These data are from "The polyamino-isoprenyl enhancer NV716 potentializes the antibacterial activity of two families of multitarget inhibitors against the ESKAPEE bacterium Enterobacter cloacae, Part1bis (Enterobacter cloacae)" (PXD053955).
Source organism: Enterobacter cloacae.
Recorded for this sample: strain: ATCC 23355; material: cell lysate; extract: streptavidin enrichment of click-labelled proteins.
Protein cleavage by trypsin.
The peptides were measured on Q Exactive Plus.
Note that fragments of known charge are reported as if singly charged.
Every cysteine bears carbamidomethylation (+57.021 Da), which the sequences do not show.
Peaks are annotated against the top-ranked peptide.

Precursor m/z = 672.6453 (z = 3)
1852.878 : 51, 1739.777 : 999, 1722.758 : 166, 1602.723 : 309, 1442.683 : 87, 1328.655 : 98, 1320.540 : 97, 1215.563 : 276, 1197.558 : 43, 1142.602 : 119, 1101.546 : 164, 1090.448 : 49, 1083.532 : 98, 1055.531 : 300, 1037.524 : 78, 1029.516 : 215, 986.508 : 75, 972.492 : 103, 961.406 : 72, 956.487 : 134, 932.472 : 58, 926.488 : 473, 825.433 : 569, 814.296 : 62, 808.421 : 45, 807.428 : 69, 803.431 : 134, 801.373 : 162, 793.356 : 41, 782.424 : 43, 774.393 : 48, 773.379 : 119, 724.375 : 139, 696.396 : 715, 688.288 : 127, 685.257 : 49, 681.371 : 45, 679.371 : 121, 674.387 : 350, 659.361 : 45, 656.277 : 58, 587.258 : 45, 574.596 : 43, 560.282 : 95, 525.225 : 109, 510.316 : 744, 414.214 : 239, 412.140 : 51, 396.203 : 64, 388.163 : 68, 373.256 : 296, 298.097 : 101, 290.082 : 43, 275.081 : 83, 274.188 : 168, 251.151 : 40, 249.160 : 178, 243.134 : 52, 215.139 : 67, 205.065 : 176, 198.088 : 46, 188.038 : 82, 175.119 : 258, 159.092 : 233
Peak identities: y1 +R 175.119, y2 +V 274.188, y3 +V 373.256, y4 +H 510.316, y5 +W 696.396, y6 +E 825.433, y7 +T 926.488, y8 +E 1055.531, y9 +C 1215.563, y10 +L 1328.655, y11 +N 1442.683, y12 +C 1602.723, y13 +H 1739.777, y14 +L 1852.878, b3 +YLH 414.214, b5 +CN 688.288, b6 +L 801.373, b7 +C 961.406, b8 +E 1090.448, b10 +TE 1320.540, y5-NH3 679.371, y6-H2O 807.428, y8-H2O 1037.524, y9-H2O 1197.558, y12-NH3++ 793.356, y13-NH3 1722.758, b3-H2O 396.203, a2 249.160, a6 773.379, int(LH) 251.151, int(CN) 275.081, int(CE) 290.082, int(HC) 298.097, int(CNL) 388.163, int(HCN) 412.140, int(LHCN) 525.225, imm(W) 159.092
Possible identities:
1) YLHCNLCETEWHVVR, probability 0.99
Modified residues: only the fixed ones | Calculated monoisotopic mass: 2014.9142 Da | Precursor error: -0.1 ppm | Bonds covered: 14 of 14 | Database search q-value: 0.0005 | Protein match: Protein FdhE homolog (fdhE, A0A377LQ54) | Residues: 212-226 | Organism: Enterobacter cloacae | Residues the ladder does not order: none